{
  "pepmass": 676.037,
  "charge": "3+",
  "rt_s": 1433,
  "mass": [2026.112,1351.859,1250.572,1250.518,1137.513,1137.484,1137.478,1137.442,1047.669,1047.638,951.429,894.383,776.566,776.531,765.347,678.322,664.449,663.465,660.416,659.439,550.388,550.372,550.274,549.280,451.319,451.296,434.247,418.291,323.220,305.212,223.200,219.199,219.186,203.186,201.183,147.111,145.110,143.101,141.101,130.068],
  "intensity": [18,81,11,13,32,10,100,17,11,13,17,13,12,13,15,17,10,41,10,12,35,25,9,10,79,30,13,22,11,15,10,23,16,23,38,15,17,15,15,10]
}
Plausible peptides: {"[iTRAQ8plex]-EDESEGADILLVK[iTRAQ8plex]": "near certain, 99%"}
PTMs: an iTRAQ 8-plex tag on the N-terminus and an iTRAQ 8-plex tag on K13
Chemical formula: C74[13C]14H148N20[15N]2O31
Monoisotopic mass: 2025.1091 Da
Matched intensity: 34%
Backbone bonds with an ion: 11 of 12
Order not fixed by the main ion series: A7-D8
Peak labels: 305.212 (cleaved tag), 434.247 (b(1)), 451.319 (y(1)), 549.280 (b(2)), 550.388 (y(2)), 663.465 (y(3)), 678.322 (b(3)), 765.347 (b(4)), 776.566 (y(4)), 894.383 (b(5)), 951.429 (b(6)), 1137.484 (b(8)), 1250.572 (b(9)), 2026.112 (p)

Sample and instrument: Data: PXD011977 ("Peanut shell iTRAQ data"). The sample comes from Arachis hypogaea. The sample: run type: fraction series; material: shell; extract: high-pH reversed-phase peptide fraction; itraq channels: mixed treatment conditions. The digest was prepared with trypsin. The data come from TripleTOF 5600.